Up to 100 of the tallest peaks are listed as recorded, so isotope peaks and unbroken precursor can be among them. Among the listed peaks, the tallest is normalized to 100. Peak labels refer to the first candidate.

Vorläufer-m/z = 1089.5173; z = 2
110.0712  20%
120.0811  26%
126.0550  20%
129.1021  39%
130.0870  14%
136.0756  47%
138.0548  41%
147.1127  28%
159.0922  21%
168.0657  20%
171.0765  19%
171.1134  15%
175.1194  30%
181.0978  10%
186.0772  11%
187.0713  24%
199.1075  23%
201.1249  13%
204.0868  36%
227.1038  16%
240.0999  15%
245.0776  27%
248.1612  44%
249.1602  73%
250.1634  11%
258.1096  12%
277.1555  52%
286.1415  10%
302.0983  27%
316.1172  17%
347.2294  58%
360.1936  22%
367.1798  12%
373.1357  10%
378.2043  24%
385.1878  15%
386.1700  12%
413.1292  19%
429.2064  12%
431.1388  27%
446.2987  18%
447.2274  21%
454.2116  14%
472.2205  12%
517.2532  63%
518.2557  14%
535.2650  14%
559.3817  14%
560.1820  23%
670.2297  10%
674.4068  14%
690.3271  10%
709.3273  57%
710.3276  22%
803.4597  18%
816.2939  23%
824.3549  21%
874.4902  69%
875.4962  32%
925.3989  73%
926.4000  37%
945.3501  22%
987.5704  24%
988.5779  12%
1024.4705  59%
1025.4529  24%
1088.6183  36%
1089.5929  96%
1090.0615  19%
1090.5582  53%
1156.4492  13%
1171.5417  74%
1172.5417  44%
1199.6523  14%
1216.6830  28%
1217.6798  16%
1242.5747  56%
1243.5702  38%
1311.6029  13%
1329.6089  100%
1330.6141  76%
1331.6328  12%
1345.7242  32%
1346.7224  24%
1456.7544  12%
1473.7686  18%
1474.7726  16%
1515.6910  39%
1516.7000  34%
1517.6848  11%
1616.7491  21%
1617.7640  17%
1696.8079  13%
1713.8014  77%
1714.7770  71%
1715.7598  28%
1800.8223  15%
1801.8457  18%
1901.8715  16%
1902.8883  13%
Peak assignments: 175.1194 = y1; 535.2650 = y4; 709.3273 = y6; 824.3549 = y7; 925.3989 = y8; 1024.4705 = y9; 1171.5417 = y10; 1242.5747 = y11; 1329.6089 = y12; 1515.6910 = y13; 1616.7491 = y14; 1713.8014 = y15; 1800.8223 = y16; 1901.8715 = y17; 277.1555 = b2; 378.2043 = b3; 517.2532 = y4-H2O; 1311.6029 = y12-H2O; 360.1936 = b3-H2O; 447.2274 = b4-H2O; 249.1602 = a2; 171.1134 = int(PT-CO); 181.0978 = int(PT-H2O); 199.1075 = int(PT); 201.1249 = int(VT); 286.1415 = int(TSP); 367.1798 = int(PTW-H2O); 385.1878 = int(PTW); 472.2205 = int(SPTW); 690.3271 = int(PTWSAF); 120.0811 = imm(F); 136.0756 = imm(Y); 159.0922 = imm(W); 250.1634 = a2 iso1; 518.2557 = y4-H2O iso1; 710.3276 = y6 iso1; 926.4000 = y8 iso1; 1172.5417 = y10 iso1; 1243.5702 = y11 iso1; 1330.6141 = y12 iso1; 1516.7000 = y13 iso1; 1617.7640 = y14 iso1; 1902.8883 = y17 iso1
Interpretation: IYTSPTWSAFVTDSSW[+15.9949]SAR
Match confidence: 0.40
Also possible: none close
Neutral mass: 2177.020 Da

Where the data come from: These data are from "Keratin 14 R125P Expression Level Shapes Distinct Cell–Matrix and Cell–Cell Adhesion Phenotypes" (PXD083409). The sample comes from Homo sapiens. Recorded for this sample: material: integrin adhesion complexes from keratinocytes; time: 72 h culture; extract: DTBP-crosslinked integrin adhesion complex isolation, in-gel trypsin digestion. Digestion was done with trypsin. Note that the instrument was Q Exactive HF.